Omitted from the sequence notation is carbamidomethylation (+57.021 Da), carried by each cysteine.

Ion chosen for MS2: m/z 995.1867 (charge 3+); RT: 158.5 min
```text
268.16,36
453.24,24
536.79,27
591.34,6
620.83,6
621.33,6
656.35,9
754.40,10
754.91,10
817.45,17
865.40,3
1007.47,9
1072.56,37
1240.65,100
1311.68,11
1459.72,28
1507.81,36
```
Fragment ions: [(591.34, "y_5"), (817.45, "y_7 +PE"), (1072.56, "y_10 +PSA"), (536.79, "y_10^2"), (1240.65, "y_12 +PA"), (620.83, "y_12^2"), (1311.68, "y_13 +A"), (656.35, "y_13^2"), (1507.81, "y_15 +PV"), (754.40, "y_15^2"), (453.24, "b_5"), (621.33, "b_7 +PA"), (268.16, "int APV"), (754.91, "y_15^2+i")]
Peptide: ANAPVPAAAEESQPAAPVAPAPSAPEPSLFK with an M+1 precursor, 0.90
PTMs: none
Theoretical neutral mass: 2981.5135 Da
Bonds covered: 8 of 30
Precursor neutral mass: 2982.538 Da (M+1 peak)

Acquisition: Species: Pseudomonas putida KT2440. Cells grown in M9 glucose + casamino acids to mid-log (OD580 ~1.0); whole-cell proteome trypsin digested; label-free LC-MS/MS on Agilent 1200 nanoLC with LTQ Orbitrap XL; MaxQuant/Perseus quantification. The sample: strain: PaW85 (KT2440 isogenic); material: whole cells; genotype: rluA deletion; medium: M9 glucose + casamino acids; time: mid-log phase. Enzyme used for proteolysis: trypsin. Spectrometer: LTQ Orbitrap XL.